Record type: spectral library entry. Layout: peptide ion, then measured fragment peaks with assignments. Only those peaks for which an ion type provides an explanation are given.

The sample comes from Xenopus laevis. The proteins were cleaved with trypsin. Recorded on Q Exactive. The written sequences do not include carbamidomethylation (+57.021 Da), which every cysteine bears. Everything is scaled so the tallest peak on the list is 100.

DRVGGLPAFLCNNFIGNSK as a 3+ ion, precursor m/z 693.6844
147.1124(14) = y1
169.0967(18) = int. PA
171.1124(7) = int. GL
216.1338(11) = y2-18
229.0928(8) = int. NN
233.1643(14) = int. FL-28
234.1443(29) = y2
255.1086(7) = b2-17
261.1588(6) = int. FL
274.1209(7) = int. LC
275.0797(14) = int. CN
316.1657(13) = int. PAF
331.1629(7) = y3-17
348.1910(25) = y3
387.1953(8) = y4-18
388.1829(14) = y4-17
389.1226(11) = int. CNN
405.2082(79) = y4
485.2451(12) = b5
501.2682(6) = y5-17
518.2923(37) = y5
536.1913(11) = int. CNNF
570.3348(39) = a6
581.3038(6) = b6-17
598.3294(69) = b6
665.3604(20) = y6
738.4242(51) = a8
762.3759(6) = y7-17
766.4185(100) = b8
779.4056(13) = y7
876.4116(6) = y8-17
885.4918(52) = a9
893.4452(17) = y8
913.4861(68) = b9
998.5760(26) = a10
1026.5701(17) = b10
1036.4474(14) = y9-17
1053.4722(20) = y9
1166.5580(6) = y10
Probability: 99%